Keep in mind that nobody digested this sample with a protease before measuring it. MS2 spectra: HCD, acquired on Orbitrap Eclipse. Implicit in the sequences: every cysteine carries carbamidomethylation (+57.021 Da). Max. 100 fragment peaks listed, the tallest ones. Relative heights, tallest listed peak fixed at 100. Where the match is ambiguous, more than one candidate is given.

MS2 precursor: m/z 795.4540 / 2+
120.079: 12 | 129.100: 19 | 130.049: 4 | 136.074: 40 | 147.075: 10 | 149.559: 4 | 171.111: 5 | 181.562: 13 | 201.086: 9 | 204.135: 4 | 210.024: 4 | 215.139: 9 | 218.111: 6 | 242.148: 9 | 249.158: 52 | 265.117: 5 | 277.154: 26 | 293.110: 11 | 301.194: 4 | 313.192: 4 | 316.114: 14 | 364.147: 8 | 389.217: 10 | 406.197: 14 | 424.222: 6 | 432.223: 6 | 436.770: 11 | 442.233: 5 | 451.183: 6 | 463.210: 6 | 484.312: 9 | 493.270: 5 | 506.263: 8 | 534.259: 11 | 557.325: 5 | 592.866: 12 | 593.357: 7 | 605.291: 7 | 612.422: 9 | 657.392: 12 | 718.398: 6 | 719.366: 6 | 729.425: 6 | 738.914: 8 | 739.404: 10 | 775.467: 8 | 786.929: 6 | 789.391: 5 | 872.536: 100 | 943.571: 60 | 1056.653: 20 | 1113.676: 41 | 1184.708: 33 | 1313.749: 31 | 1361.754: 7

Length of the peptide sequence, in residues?
14 amino acid residues.

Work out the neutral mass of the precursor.
1588.893 Da, from (m/z − 1.00728) × 2.

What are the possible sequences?
IYEAGLAPYKLRPV
How sure: confident

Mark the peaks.
215.139 is y2 +PV | 612.422 is y5 +KLR | 775.467 is y6 +Y | 872.536 is y7 +P | 436.770 is y7²⁺ | 943.571 is y8 +A | 1056.653 is y9 +L | 1113.676 is y10 +G | 1184.708 is y11 +A | 592.866 is y11²⁺ | 1313.749 is y12 +E | 657.392 is y12²⁺ | 738.914 is y13²⁺ +Y | 277.154 is b2 +IY | 406.197 is b3 +E | 534.259 is b5 +AG | 249.158 is a2 | 506.263 is a5 | 786.929 is p-NH3²⁺ | 171.111 is int. GL | 201.086 is int. EA | 242.148 is int. AGL | 265.117 is int. YE-CO | 293.110 is int. YE | 364.147 is int. YEA | 389.217 is int. PYK | 136.074 is Imm-Y